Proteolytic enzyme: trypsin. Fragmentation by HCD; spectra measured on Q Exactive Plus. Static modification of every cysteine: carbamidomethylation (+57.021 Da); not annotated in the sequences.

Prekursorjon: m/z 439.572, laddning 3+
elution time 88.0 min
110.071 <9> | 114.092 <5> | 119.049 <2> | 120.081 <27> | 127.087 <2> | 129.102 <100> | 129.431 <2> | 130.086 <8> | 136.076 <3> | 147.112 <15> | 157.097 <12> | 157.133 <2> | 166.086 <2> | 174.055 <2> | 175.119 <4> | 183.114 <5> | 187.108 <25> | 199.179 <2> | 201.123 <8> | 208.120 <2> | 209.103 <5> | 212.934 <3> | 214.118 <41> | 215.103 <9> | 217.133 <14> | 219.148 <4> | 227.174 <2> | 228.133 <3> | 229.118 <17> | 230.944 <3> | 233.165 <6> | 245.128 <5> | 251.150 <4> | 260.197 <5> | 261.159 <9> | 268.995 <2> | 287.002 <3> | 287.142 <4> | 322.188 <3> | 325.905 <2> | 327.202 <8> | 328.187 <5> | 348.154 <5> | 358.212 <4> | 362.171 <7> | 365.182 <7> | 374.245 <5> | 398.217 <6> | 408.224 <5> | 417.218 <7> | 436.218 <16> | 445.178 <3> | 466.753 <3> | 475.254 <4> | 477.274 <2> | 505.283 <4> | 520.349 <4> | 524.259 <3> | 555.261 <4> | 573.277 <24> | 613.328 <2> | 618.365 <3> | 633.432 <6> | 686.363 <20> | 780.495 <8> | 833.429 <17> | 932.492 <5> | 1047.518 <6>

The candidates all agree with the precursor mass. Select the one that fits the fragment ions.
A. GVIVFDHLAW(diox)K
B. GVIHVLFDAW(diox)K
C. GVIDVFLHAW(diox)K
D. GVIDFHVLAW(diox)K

GVIDVFLHAW(diox)K, candidate C. Tally of matched b and y ions: 7 for A, 6 for B, 12 for C and 8 for D.

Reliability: good
Interpreted peaks: [(110.071, "imm(H)"), (120.081, "imm(F)"), (129.102, "a2"), (130.086, "y1-NH3"), (147.112, "y1"), (157.097, "b2"), (187.108, "DV-CO internal"), (201.123, "ID-CO internal"), (209.103, "HA internal"), (215.103, "DV internal"), (229.118, "ID internal"), (233.165, "FL-CO internal"), (251.150, "LH internal"), (261.159, "FL internal"), (287.142, "y4++"), (322.188, "LHA internal"), (328.187, "VID internal"), (348.154, "y2-NH3"), (362.171, "DVF internal"), (365.182, "y2"), (398.217, "FLH internal"), (417.218, "y6++"), (436.218, "y3"), (466.753, "y7++"), (475.254, "IDVF internal"), (573.277, "y4"), (613.328, "b6-H2O"), (686.363, "y5"), (833.429, "y6"), (932.492, "y7"), (1047.518, "y8")]